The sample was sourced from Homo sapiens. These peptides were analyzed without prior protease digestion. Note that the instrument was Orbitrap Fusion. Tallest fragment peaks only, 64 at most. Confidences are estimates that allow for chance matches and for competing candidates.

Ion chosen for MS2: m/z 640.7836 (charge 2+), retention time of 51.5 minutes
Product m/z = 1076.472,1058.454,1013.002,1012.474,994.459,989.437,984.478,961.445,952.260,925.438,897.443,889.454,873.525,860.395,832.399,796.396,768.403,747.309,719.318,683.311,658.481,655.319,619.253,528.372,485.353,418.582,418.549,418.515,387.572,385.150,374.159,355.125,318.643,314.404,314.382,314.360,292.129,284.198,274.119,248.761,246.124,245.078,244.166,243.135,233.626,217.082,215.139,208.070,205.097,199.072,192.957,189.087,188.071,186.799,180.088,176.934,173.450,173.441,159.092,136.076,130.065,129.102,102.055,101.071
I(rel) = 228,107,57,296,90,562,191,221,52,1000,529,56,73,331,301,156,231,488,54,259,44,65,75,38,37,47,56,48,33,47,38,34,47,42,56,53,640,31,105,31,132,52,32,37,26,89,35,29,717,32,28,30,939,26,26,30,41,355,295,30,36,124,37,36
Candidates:
#1 DEM[Oxidation]RAQLESW: near certain, 99%
Explained intensity: 61%
Cleavages seen: 7 of 9
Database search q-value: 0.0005
Protein: 2'-5'-oligoadenylate synthase 3 (OAS3, Q9Y6K5)
Position in protein: 498-507
Neutral mass: 1279.553 Da
Order not fixed by the main ion series: D1-E2, R4-A5
Peaks accounted for: 925.438 b8-CH4SO; 205.097 y1; 292.129 y2; 989.437 b8; 747.309 b6; 860.395 b7; 832.399 a7; 1012.474 b9-CH4SO; 159.092 immonium W; 683.311 b6-CH4SO; 1076.472 b9; 961.445 a8; 796.396 b7-CH4SO; 1058.454 b9-H2O; 274.119 y2-H2O; 217.082 a2; 619.253 b5; 889.454 y7; 719.318 a6; 245.078 b2; 374.159 b6 2+; 102.055 immonium E; 101.071 immonium Q